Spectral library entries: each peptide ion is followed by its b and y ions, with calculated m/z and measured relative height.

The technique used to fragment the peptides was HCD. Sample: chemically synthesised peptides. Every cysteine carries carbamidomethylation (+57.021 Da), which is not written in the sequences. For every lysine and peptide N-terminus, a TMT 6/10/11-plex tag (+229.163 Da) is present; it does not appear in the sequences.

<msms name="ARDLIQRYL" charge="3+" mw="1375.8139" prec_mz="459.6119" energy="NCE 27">
<mz>132.10 229.16 286.67 290.17 295.17 343.21 346.71 399.76 451.27 463.78 541.84 579.32 692.41 805.49 920.52</mz>
<height>10 17 100 3 11 12 5 28 10 26 5 58 19 25 4</height>
<annotation>"y1" "b2++" "b3++" "y4++" "y2" "b4++" "y5++" "b5++" "y3" "b6++" "b7++" "y4" "y5" "y6" "y7"</annotation>
</msms>

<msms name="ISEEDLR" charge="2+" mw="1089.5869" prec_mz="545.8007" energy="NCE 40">
<mz>175.12 288.20 343.25 403.23 430.29 532.27 559.33 688.37 748.35 803.40</mz>
<height>23 100 10 2 4 2 6 5 3 32</height>
<annotation>"y1" "y2" "b1" "y3" "b2" "y4" "b3" "b4" "y6" "b5"</annotation>
</msms>

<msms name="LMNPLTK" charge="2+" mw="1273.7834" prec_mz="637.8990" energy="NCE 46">
<mz>343.25 376.28 474.29 477.32 588.34 590.41 685.39 687.46 798.47 801.50 899.52 932.54</mz>
<height>100 41 47 43 54 9 9 42 5 6 1 3</height>
<annotation>"b1" "y1" "b2" "y2" "b3" "y3" "b4" "y4" "b5" "y5" "b6" "y6"</annotation>
</msms>

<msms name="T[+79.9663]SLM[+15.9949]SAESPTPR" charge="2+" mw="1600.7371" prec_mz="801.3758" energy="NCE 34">
<mz>175.12 272.17 373.22 411.18 470.27 498.22 557.30 611.30 686.35 757.38 844.42 991.45 1045.45 1104.54 1191.57</mz>
<height>20 32 4 53 27 12 100 12 17 25 34 8 6 5 21</height>
<annotation>"y1" "y2" "y3" "b1" "y4" "b2" "y5" "b3" "y6" "y7" "y8" "y9" "b7" "y10" "y11"</annotation>
</msms>

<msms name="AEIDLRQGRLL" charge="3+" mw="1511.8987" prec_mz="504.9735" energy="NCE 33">
<mz>371.74 428.28 430.25 458.31 542.34 543.33 586.37 658.36</mz>
<height>11 100 4 1 2 2 4 43</height>
<annotation>"y6++" "y7++" "b2" "y4" "y9++" "b3" "y5" "b4"</annotation>
</msms>

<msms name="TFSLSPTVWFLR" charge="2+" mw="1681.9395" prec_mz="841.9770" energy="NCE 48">
<mz>175.12 288.20 331.22 435.27 478.29 565.32 603.34 621.35 678.40 720.42 765.43 918.52 963.53 1005.55 1118.64</mz>
<height>100 17 85 14 47 100 6 14 65 9 79 12 23 5 5</height>
<annotation>"y1" "y2" "b1" "y3" "b2" "b3" "y10++" "y4" "b4" "y5" "b5" "y7" "b7" "y8" "y9"</annotation>
</msms>

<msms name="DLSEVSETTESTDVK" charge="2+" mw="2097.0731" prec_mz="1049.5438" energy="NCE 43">
<mz>345.20 376.28 458.28 475.34 545.31 590.37 674.36 691.42 773.42 778.45 860.46 907.49 989.50 1008.54 1090.55 1109.59 1191.59 1238.63 1325.66 1407.67 1623.74</mz>
<height>100 46 32 63 44 10 75 7 26 8 14 3 13 4 4 3 2 2 4 2 2</height>
<annotation>"b1" "y1" "b2" "y2" "b3" "y3" "b4" "y4" "b5" "y5" "b6" "y6" "b7" "y7" "b8" "y8" "b9" "y9" "y10" "b11" "b13"</annotation>
</msms>

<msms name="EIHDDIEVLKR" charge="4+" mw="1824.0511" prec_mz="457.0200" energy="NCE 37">
<mz>175.12 305.18 323.23 359.21 362.70 372.77 420.21 437.29 451.93 472.30 476.75 489.62 493.83 541.27 551.35 608.86 609.36 645.46 677.39 724.38 744.53 839.41 873.57</mz>
<height>46 14 3 98 23 22 65 23 16 100 5 4 50 9 36 78 53 4 12 3 4 8 4</height>
<annotation>"y1" "b3++" "y3++" "b1" "b4++" "y4++" "b5++" "y5++" "y9+++" "b2" "b6++" "y10+++" "y6++" "b7++" "y7++" "y8++" "b3" "y3" "y9++" "b4" "y4" "b5" "y5"</annotation>
</msms>

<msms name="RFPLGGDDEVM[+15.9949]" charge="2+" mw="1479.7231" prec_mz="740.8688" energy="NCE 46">
<mz>166.05 265.12 386.27 400.75 429.26 486.78 533.34 544.29 608.81 630.39 743.48 857.52 972.55 1087.57 1216.62</mz>
<height>66 6 33 4 4 43 8 100 8 2 5 7 26 61 6</height>
<annotation>"y1" "y2" "b1" "b5++" "b6++" "b7++" "b2" "b8++" "b9++" "b3" "b4" "b6" "b7" "b8" "b9"</annotation>
</msms>

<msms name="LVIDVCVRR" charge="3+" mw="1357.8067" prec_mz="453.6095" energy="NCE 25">
<mz>175.12 215.65 295.66 343.25 345.20 430.29 442.32 508.79 555.41 590.32 592.85 670.43 769.50</mz>
<height>6 1 2 3 100 1 6 1 2 1 8 52 2</height>
<annotation>"y1" "y3++" "y4++" "b1" "y5++" "y3" "b2" "y8++" "b3" "y4" "b8++" "b4" "b5"</annotation>
</msms>

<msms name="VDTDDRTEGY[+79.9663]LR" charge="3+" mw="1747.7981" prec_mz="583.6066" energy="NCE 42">
<mz>175.12 288.20 329.24 444.27 466.24 487.73 516.76 531.23 545.24 545.31 581.28 588.25 609.79 653.28 660.34 710.79 717.30 731.31 775.37 787.85 818.34</mz>
<height>79 10 25 62 14 56 4 6 100 11 15 64 36 23 99 6 32 14 30 9 45</height>
<annotation>"y1" "y2" "b1" "b2" "b6++" "y7++" "b7++" "y3" "y8++" "b3" "b8++" "y4" "b9++" "y10++" "b4" "y11++" "y5" "b10++" "b5" "b11++" "y6"</annotation>
</msms>